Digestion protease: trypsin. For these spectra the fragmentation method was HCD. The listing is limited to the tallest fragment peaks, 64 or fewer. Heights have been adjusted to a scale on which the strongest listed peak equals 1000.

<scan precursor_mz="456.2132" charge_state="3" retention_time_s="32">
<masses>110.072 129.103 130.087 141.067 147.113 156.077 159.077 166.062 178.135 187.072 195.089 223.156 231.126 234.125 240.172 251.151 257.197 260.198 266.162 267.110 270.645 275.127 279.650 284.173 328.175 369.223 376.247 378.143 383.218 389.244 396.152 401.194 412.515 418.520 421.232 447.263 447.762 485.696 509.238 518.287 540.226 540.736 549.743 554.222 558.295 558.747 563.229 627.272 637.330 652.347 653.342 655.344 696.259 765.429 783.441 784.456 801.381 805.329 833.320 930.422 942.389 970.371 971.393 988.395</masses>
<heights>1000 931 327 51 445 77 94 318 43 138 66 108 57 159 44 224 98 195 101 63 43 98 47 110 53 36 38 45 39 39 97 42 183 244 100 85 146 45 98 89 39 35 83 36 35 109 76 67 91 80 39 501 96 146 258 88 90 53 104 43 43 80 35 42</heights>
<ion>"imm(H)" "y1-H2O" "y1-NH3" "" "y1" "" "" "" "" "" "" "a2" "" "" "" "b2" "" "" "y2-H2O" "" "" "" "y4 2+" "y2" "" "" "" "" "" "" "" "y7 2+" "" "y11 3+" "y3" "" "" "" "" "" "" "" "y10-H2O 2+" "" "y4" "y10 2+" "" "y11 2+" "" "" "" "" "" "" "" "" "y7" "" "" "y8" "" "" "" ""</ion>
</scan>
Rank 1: IHGEEGGEHHHK
Est. probability: 99%
Modifications: none | Molecular formula: C57H83N21O19 | Error: +0.3 ppm | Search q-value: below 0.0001 | Measured neutral mass: 1365.618 Da | Residues whose order the peaks leave open: G3-E4, G6-E8